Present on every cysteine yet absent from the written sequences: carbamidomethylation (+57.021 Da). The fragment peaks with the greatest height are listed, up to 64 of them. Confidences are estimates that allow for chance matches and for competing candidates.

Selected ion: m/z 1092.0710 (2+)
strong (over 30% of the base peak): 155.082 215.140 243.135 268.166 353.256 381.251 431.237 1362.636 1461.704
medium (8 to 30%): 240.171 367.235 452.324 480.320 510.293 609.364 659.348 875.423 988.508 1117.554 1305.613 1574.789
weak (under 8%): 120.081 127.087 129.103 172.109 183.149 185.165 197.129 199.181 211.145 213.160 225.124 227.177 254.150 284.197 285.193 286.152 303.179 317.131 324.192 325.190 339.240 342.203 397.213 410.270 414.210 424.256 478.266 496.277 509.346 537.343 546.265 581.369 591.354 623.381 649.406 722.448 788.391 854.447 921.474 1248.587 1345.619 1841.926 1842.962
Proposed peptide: EIVPGLIVGGMELSEIDGANR(+14.02) (prob. 90%)
Molecular formula: C94H159N25O32S | Calculated monoisotopic mass: 2182.1304 Da | Precursor error: -1.3 ppm | Matched intensity: 82% | Cleavages seen: 16 of 20 | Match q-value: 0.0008 | From protein: Thiamine thiazole synthase (NCU06110, Q1K6I4) | Location: 291-311 | Taxon: Neurospora crassa
Fragment matches:
303.179 y2
431.237 y4
546.265 y5
659.348 y6
788.391 y7
875.423 y8
988.508 y9
1117.554 y10
1248.587 y11
1305.613 y12
1362.636 y13
1461.704 y14
1574.789 y15
921.474 y18²⁺
243.135 b2
342.203 b3
496.277 b5
609.364 b6
722.448 b7
172.109 y1-NH3
286.152 y2-NH3
414.210 y4-NH3
1345.619 y13-NH3
225.124 b2-H2O
324.192 b3-H2O
478.266 b5-H2O
591.354 b6-H2O
215.140 a2
581.369 a6
127.087 internal PG-CO
155.082 internal PG
185.165 internal IV-CO
197.129 internal VP
199.181 internal LI-CO
213.160 internal IV
227.177 internal LI
254.150 internal VPG
268.166 internal PGL
284.197 internal GLI
367.235 internal IVPG
381.251 internal PGLI
480.320 internal PGLIV
537.343 internal PGLIVG

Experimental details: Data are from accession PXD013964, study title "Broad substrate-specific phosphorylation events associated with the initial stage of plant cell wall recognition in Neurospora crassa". The sample originates from Neurospora crassa. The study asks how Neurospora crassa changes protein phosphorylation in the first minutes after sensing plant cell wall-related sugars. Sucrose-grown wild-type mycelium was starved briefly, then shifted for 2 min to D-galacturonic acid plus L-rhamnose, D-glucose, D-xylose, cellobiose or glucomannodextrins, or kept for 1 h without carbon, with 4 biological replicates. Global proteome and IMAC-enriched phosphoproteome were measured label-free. Sample conditions: strain: FGSC 2489; genotype: wild type; medium: Vogel's salts, pre-grown on 2% sucrose; treatment: cellobiose; dose: 0.5%; time: 2 minute. Digestion protease: trypsin. MS/MS acquired on Q Exactive.